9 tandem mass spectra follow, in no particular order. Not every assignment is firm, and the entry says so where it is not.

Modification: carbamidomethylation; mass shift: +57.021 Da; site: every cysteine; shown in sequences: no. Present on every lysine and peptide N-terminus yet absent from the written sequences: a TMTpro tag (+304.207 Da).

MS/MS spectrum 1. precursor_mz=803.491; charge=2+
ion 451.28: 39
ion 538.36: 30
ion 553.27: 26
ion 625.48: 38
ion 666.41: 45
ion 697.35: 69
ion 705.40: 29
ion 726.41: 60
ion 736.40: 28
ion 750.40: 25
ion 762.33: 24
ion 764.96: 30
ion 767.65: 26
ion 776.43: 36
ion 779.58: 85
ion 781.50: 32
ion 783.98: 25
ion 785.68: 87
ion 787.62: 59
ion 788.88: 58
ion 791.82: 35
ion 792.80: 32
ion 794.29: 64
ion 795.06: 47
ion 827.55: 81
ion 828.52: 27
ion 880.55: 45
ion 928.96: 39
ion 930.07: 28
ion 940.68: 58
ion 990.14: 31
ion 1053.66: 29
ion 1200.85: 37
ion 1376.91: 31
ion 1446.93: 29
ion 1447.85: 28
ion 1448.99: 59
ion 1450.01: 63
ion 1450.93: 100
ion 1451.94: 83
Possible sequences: {"TFLLTTSSK": "99%"}
Share of listed intensity explained: 37%
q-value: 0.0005
Annotated peaks:
451.28 → y1
538.36 → y2
553.27 → b2
625.48 → y3
666.41 → b3
726.41 → y4
779.58 → b4
794.29 → parent-H2O 2+
827.55 → y5
828.52 → y5 isotope
880.55 → b5
940.68 → y6
1053.66 → y7
1200.85 → y8

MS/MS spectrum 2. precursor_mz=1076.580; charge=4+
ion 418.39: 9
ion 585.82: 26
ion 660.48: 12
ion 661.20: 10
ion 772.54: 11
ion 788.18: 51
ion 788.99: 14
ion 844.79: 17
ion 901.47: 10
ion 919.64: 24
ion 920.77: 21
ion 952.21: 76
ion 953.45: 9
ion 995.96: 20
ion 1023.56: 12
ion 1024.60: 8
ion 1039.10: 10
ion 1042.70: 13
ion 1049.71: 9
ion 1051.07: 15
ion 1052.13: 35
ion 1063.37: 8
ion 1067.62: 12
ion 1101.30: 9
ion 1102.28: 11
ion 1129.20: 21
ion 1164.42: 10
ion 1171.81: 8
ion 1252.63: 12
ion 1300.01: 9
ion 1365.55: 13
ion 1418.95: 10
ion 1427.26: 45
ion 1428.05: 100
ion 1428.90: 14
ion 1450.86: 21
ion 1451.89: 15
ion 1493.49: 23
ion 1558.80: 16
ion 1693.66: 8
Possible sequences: {"LPSVAFPTAMMPQQDGQVAQTILPAYHPFPASVGK": "90%"}
Share of listed intensity explained: 55%
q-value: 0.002
Annotated peaks:
418.39 → b1
660.48 → b10 2+
772.54 → b5
788.18 → y12 2+
844.79 → y13 2+
901.47 → b6-H2O or y14 2+
919.64 → b6
952.21 → y24 3+
995.96 → y25 3+
1051.07 → y17 2+
1052.13 → b17 2+
1102.28 → b18 2+
1164.42 → y19 2+
1252.63 → b21 2+
1365.55 → b23 2+
1427.26 → y24 2+
1450.86 → b11
1451.89 → b11 isotope
1558.80 → y26 2+

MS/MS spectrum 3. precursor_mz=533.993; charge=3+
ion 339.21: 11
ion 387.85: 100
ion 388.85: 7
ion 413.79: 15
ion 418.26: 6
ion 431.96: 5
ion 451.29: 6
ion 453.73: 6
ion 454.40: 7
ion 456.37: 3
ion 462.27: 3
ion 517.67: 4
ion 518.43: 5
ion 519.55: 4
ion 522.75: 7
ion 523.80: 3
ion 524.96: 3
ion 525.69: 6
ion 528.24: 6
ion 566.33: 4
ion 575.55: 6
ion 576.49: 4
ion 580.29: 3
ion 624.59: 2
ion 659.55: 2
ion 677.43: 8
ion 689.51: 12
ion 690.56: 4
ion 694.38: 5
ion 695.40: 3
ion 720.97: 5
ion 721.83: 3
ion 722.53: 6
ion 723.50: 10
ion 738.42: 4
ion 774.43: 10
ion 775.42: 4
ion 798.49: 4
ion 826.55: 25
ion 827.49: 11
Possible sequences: {"LSALHPPEK": "99%"}
Share of listed intensity explained: 64%
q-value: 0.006
Annotated peaks:
339.21 → y3 2+
387.85 → y4 2+
413.79 → b5 2+
418.26 → b1
451.29 → y1
456.37 → y5 2+
462.27 → b6 2+
580.29 → y2
677.43 → y3
689.51 → b4
690.56 → b4 isotope
774.43 → y4
775.42 → y4 isotope
826.55 → b5
827.49 → b5 isotope

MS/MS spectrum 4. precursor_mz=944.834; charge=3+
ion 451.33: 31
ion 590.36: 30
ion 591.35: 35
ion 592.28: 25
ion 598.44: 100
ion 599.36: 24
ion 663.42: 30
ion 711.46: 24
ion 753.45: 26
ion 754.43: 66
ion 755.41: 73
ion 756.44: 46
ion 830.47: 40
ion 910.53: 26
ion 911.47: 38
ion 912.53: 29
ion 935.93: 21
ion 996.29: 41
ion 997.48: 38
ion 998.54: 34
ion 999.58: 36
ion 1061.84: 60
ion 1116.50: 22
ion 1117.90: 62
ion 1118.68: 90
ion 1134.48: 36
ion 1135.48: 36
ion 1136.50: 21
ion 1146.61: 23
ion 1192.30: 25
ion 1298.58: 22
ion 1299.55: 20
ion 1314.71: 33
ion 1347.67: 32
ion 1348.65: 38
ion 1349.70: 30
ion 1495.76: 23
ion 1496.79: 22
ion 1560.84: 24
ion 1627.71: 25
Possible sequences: {"ETQPGGQNVVFVDEGEMIFK": "90%"}
Share of listed intensity explained: 31%
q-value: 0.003
Annotated peaks:
451.33 → y1
598.44 → y2
599.36 → y2 isotope
663.42 → b3
711.46 → y3
996.29 → b16 2+
1061.84 → b17 2+
1116.50 → b8
1117.90 → b18 2+
1314.71 → b10
1560.84 → b12

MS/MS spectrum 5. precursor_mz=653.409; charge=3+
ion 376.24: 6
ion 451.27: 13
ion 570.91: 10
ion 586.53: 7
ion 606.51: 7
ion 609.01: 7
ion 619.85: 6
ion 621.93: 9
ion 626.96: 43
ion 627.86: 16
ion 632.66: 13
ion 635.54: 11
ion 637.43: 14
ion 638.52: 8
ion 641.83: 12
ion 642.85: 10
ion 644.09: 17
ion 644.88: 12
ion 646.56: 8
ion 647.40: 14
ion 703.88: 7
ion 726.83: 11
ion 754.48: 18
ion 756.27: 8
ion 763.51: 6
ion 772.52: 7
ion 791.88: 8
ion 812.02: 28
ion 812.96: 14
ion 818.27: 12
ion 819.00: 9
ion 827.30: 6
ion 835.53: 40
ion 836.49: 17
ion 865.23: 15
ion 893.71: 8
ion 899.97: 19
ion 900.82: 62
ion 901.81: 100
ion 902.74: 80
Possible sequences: {"AASAAAAGSLKK": "90%"}
Share of listed intensity explained: 12%
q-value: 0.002
Annotated peaks:
376.24 → b1
451.27 → y1
570.91 → y5 2+
606.51 → y6 2+
641.83 → y7 2+
754.48 → b11 2+
791.88 → y11 2+
818.27 → b7

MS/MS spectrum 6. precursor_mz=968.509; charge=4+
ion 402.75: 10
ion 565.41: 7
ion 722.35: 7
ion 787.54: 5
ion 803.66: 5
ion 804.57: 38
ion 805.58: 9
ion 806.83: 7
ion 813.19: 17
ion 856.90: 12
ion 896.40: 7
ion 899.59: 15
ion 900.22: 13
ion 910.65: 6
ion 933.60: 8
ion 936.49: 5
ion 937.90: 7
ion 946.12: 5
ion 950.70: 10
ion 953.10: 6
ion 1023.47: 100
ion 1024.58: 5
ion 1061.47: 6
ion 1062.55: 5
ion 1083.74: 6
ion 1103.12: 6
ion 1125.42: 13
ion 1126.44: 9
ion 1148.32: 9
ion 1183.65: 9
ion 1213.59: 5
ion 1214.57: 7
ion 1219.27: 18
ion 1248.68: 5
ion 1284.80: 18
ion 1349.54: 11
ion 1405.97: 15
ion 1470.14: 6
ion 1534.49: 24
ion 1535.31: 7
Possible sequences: {"GEIEIESDAPMKEQEAAMEIQEPAANK": "90%"}
Share of listed intensity explained: 63%
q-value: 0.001
Annotated peaks:
402.75 → y5 2+
565.41 → y2
787.54 → y5-NH3
804.57 → y5
805.58 → y5 isotope
933.60 → y6
1023.47 → b22 3+
1061.47 → y7
1083.74 → b14 2+
1148.32 → b15 2+
1183.65 → b16 2+
1219.27 → b17 2+
1248.68 → b9
1284.80 → b18 2+
1349.54 → b19 2+
1405.97 → b20 2+
1470.14 → b21 2+
1534.49 → b22 2+

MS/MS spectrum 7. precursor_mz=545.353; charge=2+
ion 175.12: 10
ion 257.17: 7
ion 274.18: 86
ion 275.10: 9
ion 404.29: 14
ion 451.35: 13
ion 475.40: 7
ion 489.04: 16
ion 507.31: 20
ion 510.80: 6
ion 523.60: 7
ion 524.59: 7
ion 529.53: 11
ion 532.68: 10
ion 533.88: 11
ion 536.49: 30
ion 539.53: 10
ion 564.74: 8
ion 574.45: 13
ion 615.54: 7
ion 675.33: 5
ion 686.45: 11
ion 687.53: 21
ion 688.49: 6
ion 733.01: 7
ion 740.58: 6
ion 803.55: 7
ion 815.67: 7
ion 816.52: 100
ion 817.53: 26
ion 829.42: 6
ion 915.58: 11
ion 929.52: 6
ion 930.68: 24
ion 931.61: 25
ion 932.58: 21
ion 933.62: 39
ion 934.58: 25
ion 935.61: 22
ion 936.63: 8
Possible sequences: {"VAVLEVR": "98%"}
Share of listed intensity explained: 51%
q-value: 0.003
Annotated peaks:
175.12 → y1
257.17 → y2-NH3
274.18 → y2
404.29 → b1
475.40 → b2
536.49 → parent-H2O 2+
574.45 → b3
615.54 → y5
686.45 → y6
687.53 → b4
688.49 → b4 isotope
816.52 → b5
817.53 → b5 isotope
915.58 → b6

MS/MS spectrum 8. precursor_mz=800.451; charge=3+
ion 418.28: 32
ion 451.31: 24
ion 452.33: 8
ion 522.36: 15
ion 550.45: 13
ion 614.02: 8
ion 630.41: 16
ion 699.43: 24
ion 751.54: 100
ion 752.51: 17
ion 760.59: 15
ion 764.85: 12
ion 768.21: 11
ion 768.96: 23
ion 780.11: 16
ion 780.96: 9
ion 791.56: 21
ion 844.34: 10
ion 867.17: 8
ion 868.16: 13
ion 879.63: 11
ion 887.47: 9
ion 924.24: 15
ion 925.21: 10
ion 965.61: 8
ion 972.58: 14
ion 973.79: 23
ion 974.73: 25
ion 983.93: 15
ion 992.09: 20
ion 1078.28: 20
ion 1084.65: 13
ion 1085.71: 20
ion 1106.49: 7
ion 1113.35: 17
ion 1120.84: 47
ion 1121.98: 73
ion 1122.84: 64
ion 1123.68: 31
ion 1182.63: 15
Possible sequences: {"EAQLAALQYEEEKIR": "65%", "LM[+15.9949]EWLKSTDYGK": "5%"}
More than one sequence is compatible with the scan.
Annotated peaks, taking the likeliest candidate:
974.73 → y14-H2O 2+
983.93 → y14 2+
1113.35 → b14 2+

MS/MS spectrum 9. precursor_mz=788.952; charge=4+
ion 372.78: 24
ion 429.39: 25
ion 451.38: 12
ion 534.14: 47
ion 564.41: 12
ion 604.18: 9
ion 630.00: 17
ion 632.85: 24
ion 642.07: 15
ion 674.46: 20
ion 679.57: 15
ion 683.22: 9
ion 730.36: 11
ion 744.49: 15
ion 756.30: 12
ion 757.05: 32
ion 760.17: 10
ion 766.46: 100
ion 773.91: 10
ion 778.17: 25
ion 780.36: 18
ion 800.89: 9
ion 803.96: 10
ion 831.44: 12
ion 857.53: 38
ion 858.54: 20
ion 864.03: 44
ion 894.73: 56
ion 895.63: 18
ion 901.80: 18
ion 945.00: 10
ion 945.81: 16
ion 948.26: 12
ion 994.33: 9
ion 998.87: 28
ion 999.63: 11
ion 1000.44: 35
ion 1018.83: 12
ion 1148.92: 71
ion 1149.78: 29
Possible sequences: {"SQSHLPYFTPKPPQDSAVIK": "90%"}
Share of listed intensity explained: 56%
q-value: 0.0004
Annotated peaks:
372.78 → b4 2+
429.39 → b5 2+
451.38 → y1
564.41 → y2
630.00 → y9 2+
679.57 → y13 3+
744.49 → b4
766.46 → y15 3+
803.96 → y16 3+
857.53 → b5
858.54 → b5 isotope
864.03 → b18 3+
894.73 → y11 2+
901.80 → b19 3+
945.00 → y12 2+
948.26 → b11 2+
1018.83 → y13 2+
1148.92 → y15 2+

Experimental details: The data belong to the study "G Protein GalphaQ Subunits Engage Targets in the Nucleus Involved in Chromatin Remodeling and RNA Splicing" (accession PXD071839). Material from Homo sapiens was analysed. Enzyme used for proteolysis: trypsin. Fragment spectra were generated by CID and measured on Orbitrap Fusion. MS2 resolution: low (0.5 m/z tolerance).